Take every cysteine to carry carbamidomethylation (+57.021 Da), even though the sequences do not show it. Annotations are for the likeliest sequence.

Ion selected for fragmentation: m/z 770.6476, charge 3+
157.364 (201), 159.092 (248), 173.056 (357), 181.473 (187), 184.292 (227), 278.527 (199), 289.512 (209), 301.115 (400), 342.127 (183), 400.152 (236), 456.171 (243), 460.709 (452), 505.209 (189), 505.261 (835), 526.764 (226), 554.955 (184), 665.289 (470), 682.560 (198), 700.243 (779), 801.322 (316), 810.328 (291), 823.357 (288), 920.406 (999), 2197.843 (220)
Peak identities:
505.261  y(5)
665.289  y(6) +C
823.357  y(8) +SA
920.406  y(9) +P
460.709  y(9)^2
810.328  y(15)^2
173.056  b(1) +[Carbamyl]-E
301.115  b(2) +Q
505.209  b(4) +FG
801.322  y(15)-H2O^2
342.127  internal-PED
456.171  internal-PEDN
700.243  internal-PEDNED
159.092  imm W
Suggested sequence: [Carbamyl]-EQFGWPEDNEDPSACPSSSK (prob. 0.40); or none of these (prob. 0.60)
Observed mass: 2308.921 Da

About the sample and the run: Sample source (organism): Trichoplusia ni. The protease used was trypsin. The fragmentation method was HCD, and the measurements were made on Orbitrap Exploris 480.